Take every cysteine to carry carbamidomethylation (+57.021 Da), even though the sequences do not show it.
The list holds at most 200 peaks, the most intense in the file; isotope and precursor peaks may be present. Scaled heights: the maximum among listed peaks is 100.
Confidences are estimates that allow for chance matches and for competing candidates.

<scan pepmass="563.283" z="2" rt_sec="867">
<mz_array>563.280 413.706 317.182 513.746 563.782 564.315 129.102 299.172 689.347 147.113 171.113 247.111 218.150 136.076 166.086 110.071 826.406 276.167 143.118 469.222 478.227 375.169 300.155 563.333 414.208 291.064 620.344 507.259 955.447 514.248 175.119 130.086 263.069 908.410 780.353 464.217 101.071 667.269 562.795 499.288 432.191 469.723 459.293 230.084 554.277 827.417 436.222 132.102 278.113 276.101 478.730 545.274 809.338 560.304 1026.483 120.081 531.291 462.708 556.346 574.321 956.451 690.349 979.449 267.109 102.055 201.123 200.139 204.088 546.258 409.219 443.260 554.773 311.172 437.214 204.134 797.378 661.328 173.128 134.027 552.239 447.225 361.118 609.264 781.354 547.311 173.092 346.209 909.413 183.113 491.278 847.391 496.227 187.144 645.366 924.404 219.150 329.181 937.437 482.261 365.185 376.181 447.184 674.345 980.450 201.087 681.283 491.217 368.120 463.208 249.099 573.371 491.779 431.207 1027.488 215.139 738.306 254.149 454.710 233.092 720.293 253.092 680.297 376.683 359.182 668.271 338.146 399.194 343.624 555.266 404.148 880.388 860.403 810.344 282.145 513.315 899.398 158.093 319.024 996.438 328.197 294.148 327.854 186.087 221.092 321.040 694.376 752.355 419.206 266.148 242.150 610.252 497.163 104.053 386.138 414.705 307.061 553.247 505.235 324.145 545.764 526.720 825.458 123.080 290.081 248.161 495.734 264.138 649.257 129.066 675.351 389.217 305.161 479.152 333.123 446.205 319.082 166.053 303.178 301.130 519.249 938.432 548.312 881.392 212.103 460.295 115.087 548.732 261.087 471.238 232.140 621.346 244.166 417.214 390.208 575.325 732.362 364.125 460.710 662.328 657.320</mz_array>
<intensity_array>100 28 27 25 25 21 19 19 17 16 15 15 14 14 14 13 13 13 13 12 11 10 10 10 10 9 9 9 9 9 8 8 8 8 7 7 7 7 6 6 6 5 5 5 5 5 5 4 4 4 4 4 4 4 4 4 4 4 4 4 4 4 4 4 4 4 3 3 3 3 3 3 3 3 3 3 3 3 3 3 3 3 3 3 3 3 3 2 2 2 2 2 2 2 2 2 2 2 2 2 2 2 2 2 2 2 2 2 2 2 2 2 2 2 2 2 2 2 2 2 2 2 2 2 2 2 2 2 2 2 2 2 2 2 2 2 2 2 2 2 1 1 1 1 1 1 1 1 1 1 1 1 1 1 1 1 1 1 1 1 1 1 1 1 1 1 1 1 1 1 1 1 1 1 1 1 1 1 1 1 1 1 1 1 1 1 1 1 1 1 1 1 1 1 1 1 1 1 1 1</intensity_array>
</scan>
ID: VAEHDDLQAK
How sure: 99%
Modifications: none
Elemental formula: C47H76N14O18
Backbone bonds with an ion: 9 of 9
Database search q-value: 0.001
Assignments: 101.07: Q immonium, 102.06: E immonium, 110.07: H immonium, 129.10: y1-H2O+, 130.09: y1-NH3+, 143.12: a2+, 147.11: y1+, 171.11: b2+, 173.09: internal AE-CO, 200.14: y2-H2O+, 201.09: internal AE, 201.12: y2-NH3+, 218.15: y2+, 242.15: internal LQ, 249.10: internal EH-H2O, 253.09: internal HD, 267.11: internal EH, 282.15: b3-H2O+, 300.16: b3+, 328.20: y3-H2O+, 329.18: y3-NH3+, 338.15: internal AEH, 346.21: y3+, 368.12: internal HDD, 409.22: a4+, 413.71: y7++, 414.21: y7++ isotope, 414.71: y7++ 2nd isotope, 419.21: b4-H2O+, 437.21: b4+, 454.71: b8++, 459.29: y4+, 460.30: y4+ isotope, 469.22: y8-H2O++, 469.72: y8-H2O++ isotope, 478.23: y8++, 478.73: y8++ isotope, 497.16: internal EHDD, 505.24: y9-NH3++, 513.75: y9++, 514.25: y9++ isotope, 552.24: b5+, 553.25: b5+ isotope, 554.28: precursor-H2O++, 554.77: precursor-H2O++ isotope, 563.28: precursor++, 563.78: precursor++ isotope, 574.32: y5+, 575.33: y5+ isotope, 649.26: b6-H2O+, 667.27: b6+, 668.27: b6+ isotope, 689.35: y6+, 690.35: y6+ isotope, 752.36: a7+, 780.35: b7+, 781.35: b7+ isotope, 826.41: y7+, 908.41: b8+, 909.41: b8+ isotope, 937.44: y8-H2O+, 955.45: y8+, 956.45: y8+ isotope, 979.45: b9+, 980.45: b9+ isotope, 1026.48: y9+, 1027.49: y9+ isotope

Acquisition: Digestion of the proteins employed trypsin. Instrument: Orbitrap Exploris 480 (fragmentation by HCD).